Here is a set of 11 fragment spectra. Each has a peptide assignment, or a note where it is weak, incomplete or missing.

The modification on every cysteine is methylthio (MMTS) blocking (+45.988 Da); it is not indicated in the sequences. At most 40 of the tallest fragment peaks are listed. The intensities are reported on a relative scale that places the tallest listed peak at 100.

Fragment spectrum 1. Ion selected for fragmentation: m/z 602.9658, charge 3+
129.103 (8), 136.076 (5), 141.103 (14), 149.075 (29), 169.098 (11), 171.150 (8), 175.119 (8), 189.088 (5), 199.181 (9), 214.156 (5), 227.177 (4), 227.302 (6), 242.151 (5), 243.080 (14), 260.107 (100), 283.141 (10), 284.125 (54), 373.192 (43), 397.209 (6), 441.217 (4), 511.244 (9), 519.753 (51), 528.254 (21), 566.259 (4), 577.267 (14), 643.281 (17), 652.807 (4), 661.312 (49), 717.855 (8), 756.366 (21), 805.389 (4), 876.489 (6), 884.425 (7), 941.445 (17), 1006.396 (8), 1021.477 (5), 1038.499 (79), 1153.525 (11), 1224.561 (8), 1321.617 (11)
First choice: MQIIPADPGQLDSHER [near certain]
Chemical formula: C76H123N23O26S; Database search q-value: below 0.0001
Labelled peaks: b2 260.11, y9 1038.50, internal PAD 284.13, y9++ 519.75, y12++ 661.31, b3 373.19, y4 528.25, y6 756.37, y8 941.45, y5 643.28, b2-NH3 243.08, y10++ 577.27, internal PA-CO 141.10, y12 1321.62, y10 1153.53, internal PA 169.10, internal PGQ 283.14, y9-NH3++ 511.24, internal II-CO 199.18, y1 175.12, y13++ 717.86, y11 1224.56, y7 884.43, internal IPAD 397.21, internal QI 242.15, y9-NH3 1021.48, internal QI-CO 214.16, internal PADPGQ 566.26, internal II 227.18, y3 441.22

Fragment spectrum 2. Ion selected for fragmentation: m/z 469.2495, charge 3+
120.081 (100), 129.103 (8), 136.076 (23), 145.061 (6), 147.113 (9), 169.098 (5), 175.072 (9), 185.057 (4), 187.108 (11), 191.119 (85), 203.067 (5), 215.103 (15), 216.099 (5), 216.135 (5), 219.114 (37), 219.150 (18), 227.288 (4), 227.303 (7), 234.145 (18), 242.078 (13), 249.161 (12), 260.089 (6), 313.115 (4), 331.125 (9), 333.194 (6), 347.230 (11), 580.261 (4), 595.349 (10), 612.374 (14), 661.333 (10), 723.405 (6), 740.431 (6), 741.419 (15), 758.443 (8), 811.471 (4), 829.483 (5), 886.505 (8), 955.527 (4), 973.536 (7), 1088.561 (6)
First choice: AFVDSGAQST(-h2o)IISK [toss-up]; AFVDSGAQS(-h2o)TIISK [long shot]
Labelled peaks, taking the likeliest candidate: imm F 120.08, a2 191.12, b2 219.11, y2 234.15, internal VD 215.10, y7-NH3 741.42, y6-H2O 612.37, internal DSG-H2O 242.08, internal VD-CO 187.11, y3 347.23, internal DSGA 331.13, y1 147.11, internal DS-CO 175.07, y9 886.51, y1-H2O 129.10, y7 758.44, y10 973.54, internal SG 145.06, y7-H2O 740.43, internal DSG 260.09, y11 1088.56, internal DS 203.07, internal QS 216.10, y2-H2O 216.14, y8 829.48, internal DS-H2O 185.06, y10-H2O 955.53, y8-H2O 811.47

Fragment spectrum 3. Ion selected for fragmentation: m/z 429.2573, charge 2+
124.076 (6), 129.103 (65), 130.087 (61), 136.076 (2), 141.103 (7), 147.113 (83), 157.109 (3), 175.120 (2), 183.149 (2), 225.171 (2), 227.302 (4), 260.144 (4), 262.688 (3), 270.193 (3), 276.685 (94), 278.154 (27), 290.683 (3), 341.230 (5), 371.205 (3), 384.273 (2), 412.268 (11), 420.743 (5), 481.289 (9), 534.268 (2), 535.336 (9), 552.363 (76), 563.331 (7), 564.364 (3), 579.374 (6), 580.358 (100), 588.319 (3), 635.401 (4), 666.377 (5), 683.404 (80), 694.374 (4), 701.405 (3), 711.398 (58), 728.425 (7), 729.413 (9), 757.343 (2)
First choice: RLAAS(-h2o)VMK [very likely]
Chemical formula: C37H68N12O9S; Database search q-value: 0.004
Labelled peaks: b6 580.36, y1 147.11, a7 683.40, a6 552.36, y1-H2O 129.10, y1-NH3 130.09, b7 711.40, y2 278.15, b4 412.27, b5 481.29, b6-NH3 563.33, parent-NH3++ 420.74, b3 341.23, b7-NH3 694.37, y2-H2O 260.14, b6++ 290.68, b2 270.19, y7 701.41, y6 588.32, a4 384.27

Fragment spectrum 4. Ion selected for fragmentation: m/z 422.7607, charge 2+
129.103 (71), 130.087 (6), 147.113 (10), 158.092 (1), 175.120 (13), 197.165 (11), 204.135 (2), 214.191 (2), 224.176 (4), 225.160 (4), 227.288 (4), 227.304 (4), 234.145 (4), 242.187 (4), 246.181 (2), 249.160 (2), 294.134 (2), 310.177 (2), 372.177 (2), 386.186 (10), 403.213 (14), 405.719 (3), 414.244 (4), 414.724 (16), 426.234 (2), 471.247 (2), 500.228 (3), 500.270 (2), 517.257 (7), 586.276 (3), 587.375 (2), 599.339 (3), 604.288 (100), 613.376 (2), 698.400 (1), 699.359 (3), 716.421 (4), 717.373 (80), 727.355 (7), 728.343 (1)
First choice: KEELVVK [likely]
Labelled peaks: y1-H2O 129.10, y1 147.11, y1-NH3 130.09, y6 716.42, parent-NH3++ 414.24, b5 599.34, y2 246.18, y5 587.38, b4 500.27, b6 698.40

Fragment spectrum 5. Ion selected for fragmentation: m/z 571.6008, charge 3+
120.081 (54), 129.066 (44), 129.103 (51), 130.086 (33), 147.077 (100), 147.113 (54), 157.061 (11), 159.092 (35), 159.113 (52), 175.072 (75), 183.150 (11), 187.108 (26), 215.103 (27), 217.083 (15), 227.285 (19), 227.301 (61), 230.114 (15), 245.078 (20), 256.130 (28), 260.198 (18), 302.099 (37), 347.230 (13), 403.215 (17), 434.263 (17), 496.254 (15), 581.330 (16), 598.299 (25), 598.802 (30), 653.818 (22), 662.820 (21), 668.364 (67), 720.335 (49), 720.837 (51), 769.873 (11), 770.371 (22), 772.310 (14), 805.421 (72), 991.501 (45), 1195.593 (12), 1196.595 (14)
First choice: SSVDEGFWHSFSSLK [near certain]
Chemical formula: C78H109N19O25; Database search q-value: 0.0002
Labelled peaks: a2 147.08, b2 175.07, y7 805.42, y6 668.36, y1 147.11, imm F 120.08, internal SV-CO 159.11, y1-H2O 129.10, y12++ 13C 720.84, y12++ 720.34, y8 991.50, internal DEG 302.10, imm W 159.09, y1-NH3 130.09, y10++ 13C 598.80, b3-H2O 256.13, internal VD 215.10, internal SV 187.11, y10++ 598.30, y11-H2O++ 653.82, y11++ 662.82, internal DE 245.08, y2 260.20, y4 434.26, y7++ 403.22, y5 581.33, internal DE-CO 217.08, y8++ 496.25, y10 13C 1196.60, y3 347.23, y10 1195.59, y13++ 769.87, b2-H2O 157.06

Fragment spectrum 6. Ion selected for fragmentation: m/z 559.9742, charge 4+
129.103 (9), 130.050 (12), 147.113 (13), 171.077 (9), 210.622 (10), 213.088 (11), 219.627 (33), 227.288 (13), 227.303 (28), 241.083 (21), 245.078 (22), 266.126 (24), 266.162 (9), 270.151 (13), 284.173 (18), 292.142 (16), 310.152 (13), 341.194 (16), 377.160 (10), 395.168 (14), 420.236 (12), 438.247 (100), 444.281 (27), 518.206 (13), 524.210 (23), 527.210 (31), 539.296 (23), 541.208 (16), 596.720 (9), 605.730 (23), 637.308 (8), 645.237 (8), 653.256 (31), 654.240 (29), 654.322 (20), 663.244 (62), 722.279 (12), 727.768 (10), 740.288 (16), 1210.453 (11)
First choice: HQEEESET(-h2o)EEDEEDTPGHK [long shot]; HQEEESETE(-h2o)EDEEDTPGHK [long shot]; HQEEESE(-h2o)TEEDEEDTPGHK [long shot]; HQEEESETEE(-h2o)DEEDTPGHK [long shot]
Labelled peaks, taking the likeliest candidate: y4 438.25, b11++ 663.24, y4++ 219.63, b5 653.26, b11-H2O++ 654.24, b2 266.13, y5 539.30, b4 524.21, b10++ 605.73, internal ED 245.08, y6 654.32, y2 284.17, b9++ 541.21, y3 341.19, internal PGH 292.14, b6 740.29, b3 395.17, y5++ 270.15, y1 147.11, y4-H2O 420.24, b6-H2O 722.28, internal ET(-h2o) 213.09, b10 1210.45, b12++ 727.77, b3-H2O 377.16, b10-H2O++ 596.72, y2-H2O 266.16, y1-H2O 129.10

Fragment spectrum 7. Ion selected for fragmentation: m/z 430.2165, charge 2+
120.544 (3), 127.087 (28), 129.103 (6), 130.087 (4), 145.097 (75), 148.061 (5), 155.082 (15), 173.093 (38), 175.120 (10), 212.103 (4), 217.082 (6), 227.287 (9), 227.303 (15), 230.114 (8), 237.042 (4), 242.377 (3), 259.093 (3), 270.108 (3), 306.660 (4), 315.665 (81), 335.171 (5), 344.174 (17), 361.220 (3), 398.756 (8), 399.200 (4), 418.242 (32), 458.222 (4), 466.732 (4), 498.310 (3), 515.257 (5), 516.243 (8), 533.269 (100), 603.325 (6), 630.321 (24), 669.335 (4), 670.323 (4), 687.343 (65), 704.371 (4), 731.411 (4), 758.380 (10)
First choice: TAGPN(deam)GSVR [near certain]
Chemical formula: C34H58N12O14; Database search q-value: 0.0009; Source protein: Peroxidase 57 (PER57, Q43729)
Labelled peaks: y5 533.27, y6++ 315.67, a2 145.10, y7 687.34, b2 173.09, y4 418.24, y6 630.32, y7++ 344.17, b2-H2O 155.08, y8 758.38, y1 175.12, y5-NH3 516.24, b3 230.11, y7-H2O++ 335.17, y5-H2O 515.26, y6-H2O++ 306.66, y7-H2O 669.34, b3-H2O 212.10, y7-NH3 670.32, internal GPN(deam) 270.11, y3 361.22

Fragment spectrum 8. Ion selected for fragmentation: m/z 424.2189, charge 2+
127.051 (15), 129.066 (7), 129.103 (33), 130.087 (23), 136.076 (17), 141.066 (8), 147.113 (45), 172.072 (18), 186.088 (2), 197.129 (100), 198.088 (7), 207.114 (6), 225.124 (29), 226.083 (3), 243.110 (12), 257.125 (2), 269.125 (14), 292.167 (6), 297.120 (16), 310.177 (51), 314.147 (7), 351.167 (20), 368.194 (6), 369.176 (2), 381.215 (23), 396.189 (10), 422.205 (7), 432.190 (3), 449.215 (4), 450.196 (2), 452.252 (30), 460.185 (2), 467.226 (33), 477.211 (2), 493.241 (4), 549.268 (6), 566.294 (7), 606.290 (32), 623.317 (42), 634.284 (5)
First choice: (pyro)-ELGNAAYK [likely]
Labelled peaks: a2 197.13, y2 310.18, y1 147.11, y6 623.32, b5 467.23, y1-H2O 129.10, y6-NH3 606.29, y4 452.25, b2 225.12, y1-NH3 130.09, y3 381.22, internal GN 172.07, imm Y 136.08, internal GNA 243.11, b4 396.19, y5 566.29, internal GNAA 314.15, y2-H2O 292.17, b2-H2O 207.11, y5-NH3 549.27, a4 368.19, b5-H2O 449.22, internal NA 186.09, b5-NH3 450.20, internal NAA 257.13

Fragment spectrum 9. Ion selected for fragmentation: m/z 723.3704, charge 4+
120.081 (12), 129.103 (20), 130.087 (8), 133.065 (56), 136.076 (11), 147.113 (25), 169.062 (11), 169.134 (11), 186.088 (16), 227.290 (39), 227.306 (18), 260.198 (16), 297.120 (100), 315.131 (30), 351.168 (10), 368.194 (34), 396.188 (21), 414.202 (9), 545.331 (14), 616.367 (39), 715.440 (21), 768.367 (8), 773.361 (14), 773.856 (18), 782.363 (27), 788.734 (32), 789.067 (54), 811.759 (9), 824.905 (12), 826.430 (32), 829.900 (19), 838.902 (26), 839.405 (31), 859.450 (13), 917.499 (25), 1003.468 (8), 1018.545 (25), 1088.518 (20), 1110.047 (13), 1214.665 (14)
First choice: EGQVIGYLHQLGTELPVTSDVAGEVLK, carrying a potassium ion in place of a proton (+37.956 Da) at an undetermined site [toss-up]
Labelled peaks: b3-H2O 297.12, y22+++ 13C 789.07, y6 616.37, y22+++ 788.73, y23+++ 826.43, b15++ 13C 839.41, b3 315.13, b14++ 782.36, b15++ 838.90, y1 147.11, y9 917.50, y10 1018.55, b4-H2O 396.19, y7 715.44, b20++ 1088.52, y1-H2O 129.10, b15-H2O++ 829.90, b14-NH3++ 773.86, y2 260.20, internal GQ 186.09, b14-H2O++ 773.36, y5 545.33, y12 1214.67, y24+++ 859.45, imm Y 136.08, b2-H2O 169.06, b4 414.20, y1-NH3 130.09

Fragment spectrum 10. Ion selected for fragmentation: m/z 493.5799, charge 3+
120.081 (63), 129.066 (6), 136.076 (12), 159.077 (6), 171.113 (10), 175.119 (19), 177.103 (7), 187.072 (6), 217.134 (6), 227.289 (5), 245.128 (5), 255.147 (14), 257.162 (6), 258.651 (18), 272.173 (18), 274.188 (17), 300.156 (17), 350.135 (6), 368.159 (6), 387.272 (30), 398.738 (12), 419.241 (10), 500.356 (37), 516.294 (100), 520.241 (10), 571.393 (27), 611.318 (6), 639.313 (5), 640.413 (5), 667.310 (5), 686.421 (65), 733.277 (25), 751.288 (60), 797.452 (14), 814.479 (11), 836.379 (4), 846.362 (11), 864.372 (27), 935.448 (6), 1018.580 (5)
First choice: EQQIDDLVPFPR with a sodium ion in place of a proton (+21.982 Da) (unlocalised) [very likely]
Labelled peaks: y4 516.29, imm F 120.08, b6 751.29, b7 864.37, b6-H2O 733.28, y1 175.12, y4++ 258.65, y2 272.17, y2-NH3 255.15, b7-H2O 846.36, y3 419.24, y10++ 611.32, internal PF-CO 217.13, b3-H2O 368.16, internal PF 245.13, a7 836.38

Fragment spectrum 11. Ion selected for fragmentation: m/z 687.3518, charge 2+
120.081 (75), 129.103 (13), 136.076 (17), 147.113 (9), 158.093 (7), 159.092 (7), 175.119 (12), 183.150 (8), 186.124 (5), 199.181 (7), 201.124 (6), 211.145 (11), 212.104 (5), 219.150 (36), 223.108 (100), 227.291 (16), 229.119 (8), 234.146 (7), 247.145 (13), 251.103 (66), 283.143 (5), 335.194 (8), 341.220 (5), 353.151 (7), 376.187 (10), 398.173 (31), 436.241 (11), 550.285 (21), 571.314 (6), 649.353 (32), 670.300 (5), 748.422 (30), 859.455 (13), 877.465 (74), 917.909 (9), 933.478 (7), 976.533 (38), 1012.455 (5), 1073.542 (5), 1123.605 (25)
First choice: SYFVEVVNTTSK [near certain]
Chemical formula: C62H96N14O21; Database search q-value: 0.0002
Labelled peaks: a2 223.11, imm F 120.08, y8 877.47, b2 251.10, y9 976.53, internal FV-CO 219.15, y6 649.35, b3 398.17, y7 748.42, y10 1123.61, y5 550.29, imm Y 136.08, y1-H2O 129.10, internal FV 247.15, y8-H2O 859.46, y4 436.24, internal FVE 376.19, y1 147.11, y3 335.19, internal VE 229.12, y2 234.15, internal VE-CO 201.12

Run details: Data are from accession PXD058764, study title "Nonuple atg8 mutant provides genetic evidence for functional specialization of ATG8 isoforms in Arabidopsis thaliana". Sample origin: Arabidopsis thaliana. Recorded for this sample: strain: Col-0; material: seedlings, 7-day-old; extract: streptavidin pull-down of biotinylated proteins, on-bead trypsin digest. Proteins were proteolysed with trypsin. The peptide ions were fragmented by HCD; the mass spectrometer was Orbitrap Exploris 480.